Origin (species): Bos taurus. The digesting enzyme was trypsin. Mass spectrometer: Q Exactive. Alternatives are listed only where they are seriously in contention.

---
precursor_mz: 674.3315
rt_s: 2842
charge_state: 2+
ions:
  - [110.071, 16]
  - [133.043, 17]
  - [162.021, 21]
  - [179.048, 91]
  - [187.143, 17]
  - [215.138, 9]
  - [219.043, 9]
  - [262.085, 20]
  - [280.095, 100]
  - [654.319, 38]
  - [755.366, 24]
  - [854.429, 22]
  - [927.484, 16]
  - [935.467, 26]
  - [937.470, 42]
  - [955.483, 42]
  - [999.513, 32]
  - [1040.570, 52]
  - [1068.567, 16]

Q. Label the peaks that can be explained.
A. 179.048 -> y1 +C[Carbamidomethyl] | 280.095 -> y2 +T | 654.319 -> b6 | 755.366 -> b7 +T | 854.429 -> b8 +V | 955.483 -> b9 +T | 1068.567 -> b10 +I | 262.085 -> y2-H2O | 937.470 -> b9-H2O | 927.484 -> a9 | 1040.570 -> a10 | 187.143 -> int TI-CO | 215.138 -> int TI | 133.043 -> imm C(cam)

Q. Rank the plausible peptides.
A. DLRPGDTVTITC[Carbamidomethyl] (99%)

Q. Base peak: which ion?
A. Ion: y2. m/z: 280.095. Corresponds to the last 2 residues (TC), charge 1+.